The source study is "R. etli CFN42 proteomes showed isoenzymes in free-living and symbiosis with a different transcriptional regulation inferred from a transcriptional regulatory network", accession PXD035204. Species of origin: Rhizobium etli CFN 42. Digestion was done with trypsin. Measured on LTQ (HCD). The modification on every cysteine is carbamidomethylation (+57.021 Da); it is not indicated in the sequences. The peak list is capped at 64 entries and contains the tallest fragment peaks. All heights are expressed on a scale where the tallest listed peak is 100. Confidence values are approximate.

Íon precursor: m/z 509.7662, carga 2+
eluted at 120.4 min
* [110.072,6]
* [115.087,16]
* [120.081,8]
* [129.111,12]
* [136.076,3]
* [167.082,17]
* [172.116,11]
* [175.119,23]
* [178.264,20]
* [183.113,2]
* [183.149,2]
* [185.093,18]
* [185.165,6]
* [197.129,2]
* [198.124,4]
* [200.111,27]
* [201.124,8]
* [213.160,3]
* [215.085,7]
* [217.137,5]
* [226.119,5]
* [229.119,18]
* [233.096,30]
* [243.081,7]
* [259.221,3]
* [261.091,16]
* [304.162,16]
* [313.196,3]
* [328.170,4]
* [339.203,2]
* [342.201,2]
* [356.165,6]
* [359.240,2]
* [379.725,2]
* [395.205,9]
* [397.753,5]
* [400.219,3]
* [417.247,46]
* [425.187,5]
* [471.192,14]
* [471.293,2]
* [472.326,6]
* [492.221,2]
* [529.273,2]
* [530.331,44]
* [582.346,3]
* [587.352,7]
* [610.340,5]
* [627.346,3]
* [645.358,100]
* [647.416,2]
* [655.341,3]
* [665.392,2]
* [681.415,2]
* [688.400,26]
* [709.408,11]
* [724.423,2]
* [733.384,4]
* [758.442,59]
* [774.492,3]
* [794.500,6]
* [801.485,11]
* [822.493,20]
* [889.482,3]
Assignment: EMIDILER
Est. probability: 0.99
Also possible: -
Modifications: none; Elemental formula: C43H75N11O15S; Calculated mass: 1017.5165 Da; Error: +1.3 ppm; Intensity explained: 55%; Cleavages seen: 7 of 7; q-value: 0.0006; Source protein: 2-oxoglutarate dehydrogenase E1 component (sucA, Q2K3F2); Taxon: Rhizobium etli; Measured neutral mass: 1017.518 Da
Annotated peaks:
* 175.119 = y1
* 201.124 = int(ID-CO)
* 229.119 = int(ID)
* 233.096 = a2
* 243.081 = b2-H2O
* 261.091 = b2
* 304.162 = y2
* 342.201 = int(IDI)
* 356.165 = b3-H2O
* 379.725 = y6++
* 400.219 = y3-NH3
* 417.247 = y3
* 471.192 = b4-H2O
* 530.331 = y4
* 627.346 = y5-H2O
* 645.358 = y5
* 758.442 = y6
* 889.482 = y7